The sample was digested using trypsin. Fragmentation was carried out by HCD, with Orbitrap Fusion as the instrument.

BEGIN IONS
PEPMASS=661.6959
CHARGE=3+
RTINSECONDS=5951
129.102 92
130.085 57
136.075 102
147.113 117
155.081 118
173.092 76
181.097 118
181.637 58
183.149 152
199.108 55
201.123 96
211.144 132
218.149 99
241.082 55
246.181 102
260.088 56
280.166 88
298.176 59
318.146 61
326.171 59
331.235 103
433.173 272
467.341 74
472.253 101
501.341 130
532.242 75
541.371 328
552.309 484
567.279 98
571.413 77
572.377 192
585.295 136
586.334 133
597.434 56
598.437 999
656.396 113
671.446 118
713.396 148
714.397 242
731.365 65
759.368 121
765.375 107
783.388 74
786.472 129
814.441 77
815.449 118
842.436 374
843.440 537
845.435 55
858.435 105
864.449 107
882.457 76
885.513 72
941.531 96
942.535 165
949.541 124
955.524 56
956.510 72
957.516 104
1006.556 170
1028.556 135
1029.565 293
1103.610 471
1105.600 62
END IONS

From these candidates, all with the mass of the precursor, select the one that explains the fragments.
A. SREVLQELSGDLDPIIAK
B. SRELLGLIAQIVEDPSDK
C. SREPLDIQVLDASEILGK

Which one? A, SREVLQELSGDLDPIIAK. Ion types: b and y; matched: 11 for A, 1 for B and 1 for C.

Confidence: 99%
Peaks accounted for: y1 +K at 147.11, y2 +A at 218.15, y3 +I at 331.24, y5 +PI at 541.37, y6 +D at 656.40, y9 +GDL at 941.53, y10 +S at 1028.56, b4 at 472.25, b6 +LQ at 713.40, b7 +E at 842.44, b8 +L at 955.52, y1-H2O at 129.10, y1-NH3 at 130.09, y2-NH3 at 201.12, a7 at 814.44
Another precursor seems to contribute: ATDSPLPTVPGYDVAGVVVK (3+), giving b2 at 173.09, y2 at 246.18, y5 at 501.34, y6 at 572.38, y7 at 671.45, b8 at 783.39, y8 at 786.47, b9 at 882.46, y9 at 949.54, y10 at 1006.56, y11 at 1103.61